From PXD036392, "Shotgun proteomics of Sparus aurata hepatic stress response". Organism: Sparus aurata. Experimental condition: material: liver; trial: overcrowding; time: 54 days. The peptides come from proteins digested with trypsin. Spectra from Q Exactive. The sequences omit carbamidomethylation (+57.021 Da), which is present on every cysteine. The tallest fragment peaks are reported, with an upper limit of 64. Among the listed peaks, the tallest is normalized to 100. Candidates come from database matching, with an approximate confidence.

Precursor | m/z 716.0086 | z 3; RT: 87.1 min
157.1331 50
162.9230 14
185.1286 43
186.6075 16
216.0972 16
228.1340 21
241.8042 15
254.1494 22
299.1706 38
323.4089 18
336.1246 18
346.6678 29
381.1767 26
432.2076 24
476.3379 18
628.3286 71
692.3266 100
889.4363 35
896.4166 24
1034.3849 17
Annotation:
ion	m/z
a2	157.1331
b2	185.1286
int. SQ	216.0972
int. IN	228.1340
b3	299.1706
y6^2+	346.6678
y3	381.1767
y4-CH4SO	432.2076
y6-CH4SO	628.3286
y6	692.3266
y9-CH4SO	889.4363
y8	896.4166
Ranked matches:
1. AINISQQSTSYGGFPVDSM(ox)K (prob. 90%)
Modified residues: oxidation on M19 | Calculated monoisotopic mass: 2145.0048 Da | Explained intensity: 77% | Bond coverage: 5 of 19 | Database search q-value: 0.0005 | Precursor neutral mass: 2145.004 Da | Stretches of unproven order: A1-I2, I4-G12, G13-F14, P15-D17, S18-K20